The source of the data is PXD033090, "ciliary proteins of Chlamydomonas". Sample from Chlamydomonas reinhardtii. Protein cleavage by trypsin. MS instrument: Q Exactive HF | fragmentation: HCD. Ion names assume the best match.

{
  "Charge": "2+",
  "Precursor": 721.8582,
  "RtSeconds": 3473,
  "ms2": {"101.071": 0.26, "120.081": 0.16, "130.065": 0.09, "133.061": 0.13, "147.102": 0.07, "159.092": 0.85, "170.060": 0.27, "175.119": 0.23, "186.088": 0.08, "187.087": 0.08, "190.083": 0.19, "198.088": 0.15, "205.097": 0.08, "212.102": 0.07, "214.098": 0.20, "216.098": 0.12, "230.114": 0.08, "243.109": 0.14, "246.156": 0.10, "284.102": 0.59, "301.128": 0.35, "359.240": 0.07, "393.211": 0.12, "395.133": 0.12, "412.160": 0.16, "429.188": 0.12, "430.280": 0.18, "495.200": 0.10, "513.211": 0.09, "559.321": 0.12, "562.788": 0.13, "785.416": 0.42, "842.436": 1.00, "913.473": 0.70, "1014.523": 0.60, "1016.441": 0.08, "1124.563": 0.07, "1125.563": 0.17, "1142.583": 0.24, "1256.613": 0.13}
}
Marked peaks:
175.12  y1 +R
246.16  y2 +A
359.24  y3 +L
430.28  y4 +A
559.32  y5 +E
785.42  y7 +PE
393.21  y7++
842.44  y8 +G
913.47  y9 +A
1014.52  y10 +T
1142.58  y11 +Q
1256.61  y12 +N
301.13  b2 +WN
429.19  b3 +Q
1124.56  y11-H2O
1125.56  y11-NH3
562.79  y11-H2O++
284.10  b2-NH3
412.16  b3-NH3
513.21  b4-NH3
212.10  QT-H2O internal
230.11  QT internal
243.11  NQ internal
101.07  immonium Q
159.09  immonium W
Likeliest peptide: WNQTAGPEEALAR
Reliability: 99%
PTMs: none
Monoisotopic mass: 1441.6950 Da
Precursor mass error: +4.7 ppm
Matched intensity: 78%
Backbone bonds with an ion: 11 of 12